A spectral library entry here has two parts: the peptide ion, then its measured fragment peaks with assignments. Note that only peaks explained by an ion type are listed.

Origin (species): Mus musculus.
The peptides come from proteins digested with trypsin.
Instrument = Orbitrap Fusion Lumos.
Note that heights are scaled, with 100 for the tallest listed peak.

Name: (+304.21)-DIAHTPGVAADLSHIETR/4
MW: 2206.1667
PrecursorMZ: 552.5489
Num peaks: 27
110.071 79 imm(H)
155.081 26 internal PG
175.118 7 y1
254.149 22 internal PGV
276.165 33 y2
305.213 8 intact tag
325.186 12 internal PGVA
405.208 17 y3
420.240 24 b1
511.250 12 internal PGVAAD
518.291 38 y4
533.323 27 b2
604.359 100 b3
655.349 51 y5
713.424 11 a4
741.418 41 b4
742.380 41 y6
814.470 10 a5
842.465 39 b5
855.464 31 y7
970.487 26 y8
1041.526 26 y9
1112.564 39 y10
1268.653 16 y12
1334.698 24 b11-H2O
1352.708 14 b11
1365.705 31 y13
Posterior probability: 0.99

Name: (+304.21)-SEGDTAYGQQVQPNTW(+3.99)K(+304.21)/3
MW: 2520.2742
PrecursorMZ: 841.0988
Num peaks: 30
136.075 43 imm(Y)
186.087 18 internal GQ
212.102 13 internal PN
257.124 6 internal QQ
305.213 21 intact tag
313.150 6 internal PNT
314.146 13 internal GQQ
349.150 9 internal YGQ
392.245 10 b1
451.319 58 y1
521.289 12 b2
624.366 7 y2-NH3
641.393 26 y2
693.336 35 b4
742.441 18 y3
776.373 20 b5-H2O
794.384 30 b5
837.426 12 a6
847.411 23 b6-H2O
856.484 11 y4
865.421 100 b6
935.526 8 y5-H2O
953.536 76 y5
1000.488 8 a7
1028.483 36 b7
1063.583 13 y6-H2O
1064.573 13 y6-NH3
1085.504 19 b8
1213.563 16 b9
1341.622 12 b10
Posterior probability: 0.90